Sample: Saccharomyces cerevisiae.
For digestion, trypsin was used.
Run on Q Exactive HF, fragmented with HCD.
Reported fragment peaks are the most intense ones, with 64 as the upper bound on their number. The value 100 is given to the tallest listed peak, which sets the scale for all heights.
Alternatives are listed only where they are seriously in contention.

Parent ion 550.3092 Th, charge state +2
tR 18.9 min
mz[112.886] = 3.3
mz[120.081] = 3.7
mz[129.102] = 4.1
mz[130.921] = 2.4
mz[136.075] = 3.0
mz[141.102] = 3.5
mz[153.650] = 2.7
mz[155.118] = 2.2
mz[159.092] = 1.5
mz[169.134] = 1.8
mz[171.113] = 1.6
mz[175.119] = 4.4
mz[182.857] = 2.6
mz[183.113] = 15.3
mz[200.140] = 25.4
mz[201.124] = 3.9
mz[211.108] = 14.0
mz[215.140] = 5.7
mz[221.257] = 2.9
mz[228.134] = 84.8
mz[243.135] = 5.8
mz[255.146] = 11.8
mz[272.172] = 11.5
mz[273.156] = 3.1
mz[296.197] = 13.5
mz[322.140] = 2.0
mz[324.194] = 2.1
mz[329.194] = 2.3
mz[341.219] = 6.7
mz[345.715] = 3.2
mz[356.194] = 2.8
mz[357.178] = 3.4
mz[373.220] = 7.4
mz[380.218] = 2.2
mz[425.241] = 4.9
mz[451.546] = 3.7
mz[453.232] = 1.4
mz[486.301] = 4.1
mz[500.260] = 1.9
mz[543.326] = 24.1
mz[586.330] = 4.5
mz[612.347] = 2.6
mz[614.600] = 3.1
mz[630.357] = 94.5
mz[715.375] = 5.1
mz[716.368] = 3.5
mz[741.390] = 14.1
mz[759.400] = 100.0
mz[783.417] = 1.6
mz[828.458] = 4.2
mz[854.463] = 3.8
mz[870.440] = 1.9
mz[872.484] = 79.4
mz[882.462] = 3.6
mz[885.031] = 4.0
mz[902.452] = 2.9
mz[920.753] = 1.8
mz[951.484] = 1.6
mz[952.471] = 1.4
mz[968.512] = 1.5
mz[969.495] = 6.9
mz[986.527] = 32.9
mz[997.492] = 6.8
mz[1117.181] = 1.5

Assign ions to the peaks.
- 171.113: internal-GL
- 175.119: y1
- 200.140: a2
- 211.108: b2-NH3
- 215.140: internal-LT
- 228.134: b2
- 243.135: internal-IE
- 255.146: y2-NH3
- 272.172: y2
- 324.194: b3-NH3
- 341.219: b3
- 356.194: y3-NH3
- 357.178: internal-NIE
- 373.220: y3
- 453.232: b4-NH3
- 486.301: y4
- 543.326: y5
- 612.347: y6-H2O
- 630.357: y6
- 741.390: y7-H2O
- 759.400: y7
- 872.484: y8
- 968.512: y9-H2O
- 969.495: y9-NH3
- 986.527: y9

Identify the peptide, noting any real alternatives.
INIESGLTPR, 99%